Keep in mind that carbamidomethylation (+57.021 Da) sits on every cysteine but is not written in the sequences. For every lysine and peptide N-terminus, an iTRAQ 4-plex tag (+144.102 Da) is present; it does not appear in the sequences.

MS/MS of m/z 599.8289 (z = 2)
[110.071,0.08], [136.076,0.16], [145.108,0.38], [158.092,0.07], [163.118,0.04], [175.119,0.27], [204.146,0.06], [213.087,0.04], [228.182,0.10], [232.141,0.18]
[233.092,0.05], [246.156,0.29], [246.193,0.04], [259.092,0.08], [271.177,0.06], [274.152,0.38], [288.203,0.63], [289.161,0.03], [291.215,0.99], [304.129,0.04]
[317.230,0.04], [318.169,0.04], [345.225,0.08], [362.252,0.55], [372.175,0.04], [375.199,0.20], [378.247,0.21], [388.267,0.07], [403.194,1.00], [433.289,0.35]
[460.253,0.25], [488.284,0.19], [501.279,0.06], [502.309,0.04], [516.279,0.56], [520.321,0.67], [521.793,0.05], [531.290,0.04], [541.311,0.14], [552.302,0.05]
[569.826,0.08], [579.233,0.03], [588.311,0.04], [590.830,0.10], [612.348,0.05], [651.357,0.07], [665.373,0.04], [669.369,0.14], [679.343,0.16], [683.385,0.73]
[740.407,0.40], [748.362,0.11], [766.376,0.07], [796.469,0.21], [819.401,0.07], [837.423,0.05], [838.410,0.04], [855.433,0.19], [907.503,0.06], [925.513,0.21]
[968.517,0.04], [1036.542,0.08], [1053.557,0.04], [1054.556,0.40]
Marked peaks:
y1	291.215
y2	362.252
y3	433.289
y4	520.321
y5	683.385
y6	796.469
y7	925.513
b1	274.152
b2	403.194
b3	516.279
b4	679.343
b5	766.376
y2-NH3	345.225
y4-H2O	502.309
y5-H2O	665.373
y7-H2O	907.503
b5-H2O	748.362
b6-H2O	819.401
a1	246.156
a2	375.199
a3	488.284
prec-H2O^2	590.830
immonium Y	136.076
intact tag	145.108
Call: EEIYSAAK
Match probability: 99%
Chemical formula: C48[13C]6H87N11[15N]2O17; Bonds covered: 7 of 7; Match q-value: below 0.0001; Observed mass: 1197.643 Da; Order not shown by the fragments: none

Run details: The sample under study is from Mus musculus. Experimental condition: material: sperm; itraq mix: Cmtm4 knockout and wild type. Enzymatic digestion was performed using trypsin. MS/MS acquired on Q Exactive.